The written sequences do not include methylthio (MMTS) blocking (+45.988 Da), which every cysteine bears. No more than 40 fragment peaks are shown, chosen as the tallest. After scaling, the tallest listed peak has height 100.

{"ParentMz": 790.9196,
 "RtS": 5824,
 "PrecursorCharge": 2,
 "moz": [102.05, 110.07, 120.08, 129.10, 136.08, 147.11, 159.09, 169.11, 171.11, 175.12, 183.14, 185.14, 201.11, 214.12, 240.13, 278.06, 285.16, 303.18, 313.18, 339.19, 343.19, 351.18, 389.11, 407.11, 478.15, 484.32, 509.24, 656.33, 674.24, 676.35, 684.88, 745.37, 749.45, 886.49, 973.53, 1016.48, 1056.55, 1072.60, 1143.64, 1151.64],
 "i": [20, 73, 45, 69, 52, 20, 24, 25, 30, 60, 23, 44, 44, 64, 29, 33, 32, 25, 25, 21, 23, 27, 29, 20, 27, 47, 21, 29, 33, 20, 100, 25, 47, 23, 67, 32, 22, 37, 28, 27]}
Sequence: PDGPAAVSHHQPVLR - 99%
Modified residues: none; Calculated monoisotopic mass: 1579.8219 Da; Measured neutral mass: 1579.825 Da; Termini: one end was not made by the enzyme; Order taken from the database: P1-D2, G3-A5, H10-Q11, P12-L14
Fragment assignments:
175.12  y1
484.32  y4
749.45  y6
886.49  y7
973.53  y8
1072.60  y9
1143.64  y10
684.88  y13++
509.24  b6
240.13  int(PAA)
110.07  imm. H

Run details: Sample from Gallus gallus. Experimental condition: strain: specific-pathogen-free White Leghorn; material: spleen; time: 4 days post-infection. The proteins underwent trypsin digestion. For these measurements the instrument was Q Exactive.